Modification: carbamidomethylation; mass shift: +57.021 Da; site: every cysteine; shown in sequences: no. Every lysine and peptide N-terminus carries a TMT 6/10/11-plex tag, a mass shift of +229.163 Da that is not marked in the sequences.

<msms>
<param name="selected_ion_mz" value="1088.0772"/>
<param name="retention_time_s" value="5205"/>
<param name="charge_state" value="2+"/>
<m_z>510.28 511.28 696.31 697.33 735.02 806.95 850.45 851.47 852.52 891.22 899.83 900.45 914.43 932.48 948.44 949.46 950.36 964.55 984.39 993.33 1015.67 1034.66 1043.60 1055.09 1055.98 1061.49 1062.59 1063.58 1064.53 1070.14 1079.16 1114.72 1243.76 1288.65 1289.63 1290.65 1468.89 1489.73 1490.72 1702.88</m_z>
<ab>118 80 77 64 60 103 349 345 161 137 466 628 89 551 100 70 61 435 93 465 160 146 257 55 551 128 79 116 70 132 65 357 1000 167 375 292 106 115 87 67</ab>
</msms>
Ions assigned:
1243.76,b8
932.48,y9
993.33,b15^2
964.55,b14^2
1114.72,b7
1043.60,b16^2 or y10-H2O
1288.65,y13
1015.67,b6
1034.66,b16-H2O^2
891.22,b13-H2O^2
1061.49,y10
1489.73,y15
1468.89,b10
806.95,b12^2
914.43,y9-H2O
1490.72,y15 13C
1062.59,y10 13C
1079.16,prec-H2O^2
735.02,b10^2
Match: KVSNGAVEPQGSWEGTA - 0.99
Modified residues: only the fixed ones | Formula: C89[13C]8H153N23[15N]2O31 | Monoisotopic mass: 2174.1373 Da | Bonds covered: 9 of 16 | Source protein: Protein GPR107 (Gpr107, Q8BUV8) | Protein's organism: Mus musculus | Precursor neutral mass: 2174.140 Da

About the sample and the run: Sample: Mus musculus. Proteins were digested with trypsin. Fragmentation = CID. Low-resolution MS/MS; allow 0.5 m/z on fragment masses.